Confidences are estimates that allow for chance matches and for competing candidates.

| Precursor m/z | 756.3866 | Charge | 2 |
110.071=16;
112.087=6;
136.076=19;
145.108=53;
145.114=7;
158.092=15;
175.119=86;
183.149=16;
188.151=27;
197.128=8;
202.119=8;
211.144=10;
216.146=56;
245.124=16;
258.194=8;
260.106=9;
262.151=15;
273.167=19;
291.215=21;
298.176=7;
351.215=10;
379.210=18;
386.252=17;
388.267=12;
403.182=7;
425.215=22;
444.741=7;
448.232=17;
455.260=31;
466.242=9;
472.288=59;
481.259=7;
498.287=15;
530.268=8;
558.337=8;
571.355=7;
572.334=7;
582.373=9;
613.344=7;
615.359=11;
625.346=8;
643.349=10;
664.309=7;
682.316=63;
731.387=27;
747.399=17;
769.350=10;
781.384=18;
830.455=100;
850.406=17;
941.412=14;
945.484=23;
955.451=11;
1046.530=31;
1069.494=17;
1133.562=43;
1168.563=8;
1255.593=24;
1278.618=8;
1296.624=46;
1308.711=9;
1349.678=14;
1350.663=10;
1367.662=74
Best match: (itraq4)-AYSTDVC(cam)VPISR
Assignment confidence: high, 99%
Error: +1.0 ppm
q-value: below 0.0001
Source protein: Probable D-lactate dehydrogenase, mitochondrial (Ldhd, Q7TNG8)
Assignments: y7 at 830.46, y1 at 175.12, b5 at 682.32, y4 at 472.29, b1 at 216.15, whole tag at 145.11, y11 at 1296.62, y10 at 1133.56, y9 at 1046.53, y4-NH3 at 455.26, a1 at 188.15, y6 at 731.39, y8 at 945.48, imm(Y) at 136.08, b2 at 379.21, b6 at 781.38, b3-H2O at 448.23, y2-NH3 at 245.12, int PI-CO at 183.15, y1-NH3 at 158.09, y2 at 262.15, b7 at 941.41, a2 at 351.22, int PI at 211.14, int VC(cam) at 260.11, b3 at 466.24, y11-H2O at 1278.62, int VP at 197.13, int PIS at 298.18, y5 at 571.36, b5-H2O at 664.31, int STDV at 403.18, imm(R-NH3) at 112.09

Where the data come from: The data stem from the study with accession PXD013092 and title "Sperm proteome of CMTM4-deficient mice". The analysed material came from Mus musculus. Sample details: material: sperm; itraq mix: Cmtm4 knockout and wild type. enzyme=trypsin. The mass spectrometer was Q Exactive.